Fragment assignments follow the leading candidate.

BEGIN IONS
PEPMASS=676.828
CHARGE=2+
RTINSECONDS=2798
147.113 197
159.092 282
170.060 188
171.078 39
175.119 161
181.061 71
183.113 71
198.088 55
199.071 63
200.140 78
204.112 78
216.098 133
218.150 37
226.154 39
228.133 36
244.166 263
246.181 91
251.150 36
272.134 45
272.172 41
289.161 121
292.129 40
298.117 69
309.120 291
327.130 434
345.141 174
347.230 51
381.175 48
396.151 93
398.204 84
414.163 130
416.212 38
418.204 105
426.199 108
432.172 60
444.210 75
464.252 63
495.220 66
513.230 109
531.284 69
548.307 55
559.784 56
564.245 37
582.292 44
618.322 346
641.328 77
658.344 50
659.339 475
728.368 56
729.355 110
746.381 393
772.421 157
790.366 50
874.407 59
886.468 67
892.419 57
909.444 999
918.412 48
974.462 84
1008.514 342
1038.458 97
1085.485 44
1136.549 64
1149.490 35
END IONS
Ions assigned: 175.119 y1+; 289.161 y2+; 418.204 y3+; 531.284 y4+; 618.322 y5+; 746.381 y6+; 909.444 y7+; 1008.514 y8+; 345.141 b3+; 444.210 b4+; 272.134 y2-NH3+; 728.368 y6-H2O+; 729.355 y6-NH3+; 892.419 y7-NH3+; 559.784 y9-H2O++; 199.071 b2-H2O+; 327.130 b3-H2O+; 426.199 b4-H2O+; 416.212 a4+; 198.088 int. SQ-H2O; 200.140 int. QV-CO; 216.098 int. SQ; 228.133 int. QV; 292.129 int. YQ
Proposed sequence: ESQVYQSIENR
Confidence: 0.99
Modifications: none
Precursor neutral mass: 1351.641 Da

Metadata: Sample species: Bombyx mori. Conditions of this sample: material: whole animal; time: pupa, day 3 post-pupation; stage: pupa. Proteolysis: trypsin. Fragment spectra were generated by HCD and measured on Orbitrap Exploris 480.